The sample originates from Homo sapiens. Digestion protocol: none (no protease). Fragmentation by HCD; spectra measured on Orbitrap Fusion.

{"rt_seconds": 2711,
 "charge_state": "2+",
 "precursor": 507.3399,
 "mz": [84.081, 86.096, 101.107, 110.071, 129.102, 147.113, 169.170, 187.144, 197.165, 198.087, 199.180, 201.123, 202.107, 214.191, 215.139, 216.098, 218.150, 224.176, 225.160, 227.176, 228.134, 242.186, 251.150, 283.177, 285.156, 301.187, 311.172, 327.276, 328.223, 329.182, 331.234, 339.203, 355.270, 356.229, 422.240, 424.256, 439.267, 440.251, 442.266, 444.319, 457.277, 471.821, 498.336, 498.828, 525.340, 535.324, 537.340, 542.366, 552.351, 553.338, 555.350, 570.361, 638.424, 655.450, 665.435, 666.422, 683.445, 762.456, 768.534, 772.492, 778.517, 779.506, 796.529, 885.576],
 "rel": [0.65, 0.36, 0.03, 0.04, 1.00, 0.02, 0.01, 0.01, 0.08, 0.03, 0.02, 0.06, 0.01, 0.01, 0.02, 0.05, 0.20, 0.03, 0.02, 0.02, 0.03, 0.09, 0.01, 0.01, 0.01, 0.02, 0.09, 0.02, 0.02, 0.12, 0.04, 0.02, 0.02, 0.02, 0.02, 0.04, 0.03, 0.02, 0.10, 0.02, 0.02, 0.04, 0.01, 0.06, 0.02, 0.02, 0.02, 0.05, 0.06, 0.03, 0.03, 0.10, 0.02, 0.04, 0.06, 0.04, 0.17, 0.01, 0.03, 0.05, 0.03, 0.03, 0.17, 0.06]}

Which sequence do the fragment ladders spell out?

Precursor (2+) at m/z 507.3399: neutral mass 1012.665 Da.

y ions: C-terminus first, starting mass water plus a proton (19.018):
y2 218.150: +199.132 = maybe A + K; order not shown
y3 331.234: +113.084 = L/I
y4 444.319: +113.085 = L/I
y ion 772.492: +328.173 = a stretch of undetermined residues
y ion 885.576: +113.084 = L/I
The last y ion falls 128.10 short of MH+, which corresponds to K

The b ladder begins at 1.007 (a proton) and is read from the N-terminus:
b2 242.186: +241.179 = maybe K + L/I; order not shown
b3 356.229: +114.043 = N
b4 457.277: +101.048 = T
b5 570.361: +113.084 = L/I
b6 683.445: +113.084 = L/I
b7 796.529: +113.084 = L/I
Interval from the last b ion to the full peptide (MH+ less H2O): 199.13 = maybe A + K; order not shown

So far the sequence reads KLNTLLL{199.132}, with masses in place of the unread parts. Read L as L or I.

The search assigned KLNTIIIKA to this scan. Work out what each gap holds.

Gap 199.132 -> KA (199.132)
The peptide's calculated mass is 1012.664 Da.

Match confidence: confident
Ions assigned: imm K-NH3 = 84.081, imm L/I = 86.096, a1 = 101.107, int TI-CO = 187.144, int NT-H2O = 198.087, int II-CO = 199.180, y2-NH3 = 201.123, a2 = 214.191, int TI = 215.139, int NT = 216.098, y2 = 218.150, b2-H2O = 224.176, b2-NH3 = 225.160, int II = 227.176, int LN = 228.134, b2 = 242.186, int LNT-H2O = 311.172, int TII = 328.223, int LNT = 329.182, y3 = 331.234, b3-NH3 = 339.203, int IIK = 355.270, b3 = 356.229, b4-H2O = 439.267, b4-NH3 = 440.251, int LNTI = 442.266, y4 = 444.319, b4 = 457.277, parent-H2O++ = 498.336, parent-NH3++ = 498.828, a5 = 542.366, b5-H2O = 552.351, b5-NH3 = 553.338, b5 = 570.361, a6 = 655.450, b6-H2O = 665.435, b6-NH3 = 666.422, b6 = 683.445, a7 = 768.534, y7 = 772.492, b7-H2O = 778.517, b7-NH3 = 779.506, b7 = 796.529, y8 = 885.576